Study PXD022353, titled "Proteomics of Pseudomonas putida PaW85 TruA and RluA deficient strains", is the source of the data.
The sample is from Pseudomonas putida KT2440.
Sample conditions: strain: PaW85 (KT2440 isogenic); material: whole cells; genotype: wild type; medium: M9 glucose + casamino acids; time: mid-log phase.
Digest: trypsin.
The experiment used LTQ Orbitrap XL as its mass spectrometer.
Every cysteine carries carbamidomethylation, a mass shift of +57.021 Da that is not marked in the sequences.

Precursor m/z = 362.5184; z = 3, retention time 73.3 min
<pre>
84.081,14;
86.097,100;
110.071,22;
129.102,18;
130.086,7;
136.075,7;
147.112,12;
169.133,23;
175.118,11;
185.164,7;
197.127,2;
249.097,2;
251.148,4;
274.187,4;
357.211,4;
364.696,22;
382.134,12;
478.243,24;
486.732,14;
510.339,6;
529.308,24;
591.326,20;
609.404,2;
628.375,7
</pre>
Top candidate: LDEHLTAMR
Confidence in the match: 0.99
Modifications: none | Chemical formula: C45H76N14O15S | Precursor mass error: -0.1 ppm | Intensity explained: 62% | Bond coverage: 5 of 8 | From protein: Sulfatase N-terminal domain-containing protein (PP_1838, Q88LT9) | Location: 491-499 | Species: Pseudomonas putida | Measured neutral mass: 1084.533 Da
Annotation:
<pre>
84.081,14 = ?;
86.097,100 = Imm-L/I;
110.071,22 = Imm-H;
129.102,18 = ?;
130.086,7 = ?;
136.075,7 = ?;
147.112,12 = ?;
169.133,23 = ?;
175.118,11 = y1;
185.164,7 = ?;
197.127,2 = ?;
249.097,2 = ?;
251.148,4 = int HL;
274.187,4 = ?;
357.211,4 = ?;
364.696,22 = y6++;
382.134,12 = int DEH;
478.243,24 = y4;
486.732,14 = y8++;
510.339,6 = ?;
529.308,24 = ?;
591.326,20 = y5;
609.404,2 = ?;
628.375,7 = ?
</pre>